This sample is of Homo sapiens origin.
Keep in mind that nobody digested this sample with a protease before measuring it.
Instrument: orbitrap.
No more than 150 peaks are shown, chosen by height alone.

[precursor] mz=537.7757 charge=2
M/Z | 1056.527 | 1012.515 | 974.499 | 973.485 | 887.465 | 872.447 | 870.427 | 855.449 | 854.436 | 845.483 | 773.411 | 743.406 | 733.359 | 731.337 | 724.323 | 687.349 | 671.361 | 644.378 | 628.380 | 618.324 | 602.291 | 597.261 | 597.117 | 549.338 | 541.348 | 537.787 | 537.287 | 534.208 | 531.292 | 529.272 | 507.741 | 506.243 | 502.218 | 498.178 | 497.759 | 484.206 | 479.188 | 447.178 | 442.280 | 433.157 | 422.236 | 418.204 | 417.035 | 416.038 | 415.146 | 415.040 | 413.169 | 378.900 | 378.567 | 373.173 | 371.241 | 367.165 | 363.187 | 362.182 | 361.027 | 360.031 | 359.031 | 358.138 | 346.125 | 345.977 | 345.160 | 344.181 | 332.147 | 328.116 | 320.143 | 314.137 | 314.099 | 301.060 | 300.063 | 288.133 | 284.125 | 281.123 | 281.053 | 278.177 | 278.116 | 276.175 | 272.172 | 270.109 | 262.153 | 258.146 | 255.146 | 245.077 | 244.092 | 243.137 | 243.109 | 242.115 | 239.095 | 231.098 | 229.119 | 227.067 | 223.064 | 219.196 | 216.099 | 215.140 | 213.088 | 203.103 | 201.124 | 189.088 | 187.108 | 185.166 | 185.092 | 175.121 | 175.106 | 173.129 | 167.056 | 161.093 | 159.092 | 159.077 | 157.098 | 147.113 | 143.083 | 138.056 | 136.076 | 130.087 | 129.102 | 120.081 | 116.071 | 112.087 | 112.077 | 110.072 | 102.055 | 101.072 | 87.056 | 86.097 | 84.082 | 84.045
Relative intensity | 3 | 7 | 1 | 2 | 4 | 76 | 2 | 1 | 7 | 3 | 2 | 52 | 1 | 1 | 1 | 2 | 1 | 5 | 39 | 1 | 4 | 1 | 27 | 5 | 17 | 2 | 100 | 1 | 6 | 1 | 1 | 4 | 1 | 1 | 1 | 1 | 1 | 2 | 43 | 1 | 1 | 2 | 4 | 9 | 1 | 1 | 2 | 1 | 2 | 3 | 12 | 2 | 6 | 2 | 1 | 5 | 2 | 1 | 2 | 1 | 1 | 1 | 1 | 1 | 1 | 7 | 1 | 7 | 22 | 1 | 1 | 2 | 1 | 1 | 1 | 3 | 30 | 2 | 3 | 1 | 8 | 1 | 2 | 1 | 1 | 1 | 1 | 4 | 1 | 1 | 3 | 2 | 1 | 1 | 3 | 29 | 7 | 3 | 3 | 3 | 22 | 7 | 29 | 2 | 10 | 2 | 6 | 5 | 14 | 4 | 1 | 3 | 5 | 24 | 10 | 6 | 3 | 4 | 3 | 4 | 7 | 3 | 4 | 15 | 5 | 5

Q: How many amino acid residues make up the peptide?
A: Number of residues: 10.

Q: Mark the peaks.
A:
immonium E-H2O 84.045
immonium E 102.055
immonium R-NH3 112.087
a2 175.106
y1 175.121
b2-H2O 185.092
SV internal 187.108
b2 203.103
TE-H2O internal 213.088
ED-H2O internal 227.067
TE internal 231.098
ED internal 245.077
y2-NH3 255.146
SVA internal 258.146
y2 272.172
b3-H2O 314.137
TED-H2O internal 328.116
b3 332.147
TED internal 346.125
y3 371.241
DSVA internal 373.173
TEDS internal 433.157
y4 442.280
b4 447.178
b5 534.208
y5 541.348
y6 628.380
y7 743.406
y8-H2O 854.436
y8 872.447

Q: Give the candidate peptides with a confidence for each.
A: TTEDSVAVPR
Reliability: 99%
Alternatives: nothing close

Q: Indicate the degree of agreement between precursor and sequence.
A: The mass error is +1.4 ppm, as the calculated m/z is 537.7749.

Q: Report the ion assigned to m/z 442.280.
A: m/z 442.280 is y4: the last 4 residues (AVPR), charge 1+.

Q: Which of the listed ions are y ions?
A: y1, y2, y3, y4, y5, y6, y7 and y8.